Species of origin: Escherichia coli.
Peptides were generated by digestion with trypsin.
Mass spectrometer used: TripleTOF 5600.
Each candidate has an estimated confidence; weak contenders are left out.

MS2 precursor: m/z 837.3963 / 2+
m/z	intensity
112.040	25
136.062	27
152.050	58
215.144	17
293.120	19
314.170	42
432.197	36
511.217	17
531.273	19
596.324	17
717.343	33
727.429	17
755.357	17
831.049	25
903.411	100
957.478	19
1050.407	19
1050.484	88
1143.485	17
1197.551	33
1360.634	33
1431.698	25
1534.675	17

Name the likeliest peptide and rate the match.
EIAYFFGEGEVC(+57.02)PR (prob. 99%)

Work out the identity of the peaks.
m/z 903.41: y8
m/z 1050.48: y9
m/z 314.17: b3
m/z 432.20: y3
m/z 1197.55: y10
m/z 717.34: y6
m/z 1360.63: y11
m/z 531.27: y4
m/z 215.14: a2
m/z 1143.49: b10

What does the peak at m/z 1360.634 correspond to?
m/z 1360.634 is labelled y11, which refers to the last 11 residues (YFFGEGEVCPR), charge 1+.

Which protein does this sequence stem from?
Nucleoside diphosphate kinase (ndk, P0A764), residues 128 to 141.